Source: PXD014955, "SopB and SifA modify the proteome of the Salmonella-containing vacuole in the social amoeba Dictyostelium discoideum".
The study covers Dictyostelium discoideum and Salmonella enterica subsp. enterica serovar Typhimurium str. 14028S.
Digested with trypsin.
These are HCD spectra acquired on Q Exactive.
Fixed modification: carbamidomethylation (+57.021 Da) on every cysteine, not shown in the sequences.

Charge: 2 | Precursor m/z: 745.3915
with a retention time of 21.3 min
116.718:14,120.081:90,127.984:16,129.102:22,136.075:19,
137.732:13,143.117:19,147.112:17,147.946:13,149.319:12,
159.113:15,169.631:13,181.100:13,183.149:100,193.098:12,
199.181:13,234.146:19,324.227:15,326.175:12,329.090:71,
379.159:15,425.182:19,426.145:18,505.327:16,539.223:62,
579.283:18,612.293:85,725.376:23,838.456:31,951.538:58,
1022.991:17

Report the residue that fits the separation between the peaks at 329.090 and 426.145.
The residue mass of proline (P) is 97.053, which matches the gap of 97.055.

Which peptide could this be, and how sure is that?
(-17.03)-QGCPILLISQYSK
Confidence: 99%
Alternative assignments: none in contention

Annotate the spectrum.
| m/z | ion |
|---|---|
| 147.112 | y1+ +K |
| 234.146 | y2+ +S |
| 612.293 | y5+ +SQY |
| 725.376 | y6+ +I |
| 838.456 | y7+ +L |
| 951.538 | y8+ +L |
| 329.090 | b3+ +(-17.03)-QGC |
| 426.145 | b4+ +P |
| 539.223 | b5+ +I |
| 129.102 | y1-H2O+ |
| 324.227 | int(PIL) |
| 379.159 | int(SQY) |
| 136.075 | immonium Y |

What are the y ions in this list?
y1, y2, y5, y6, y7 and y8.

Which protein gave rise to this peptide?
THH1/TOM1/TOM3 domain-containing protein (DDB_G0292988, Q54CF9, Dictyostelium discoideum), residues 1229 to 1241.

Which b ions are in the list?
b3, b4 and b5.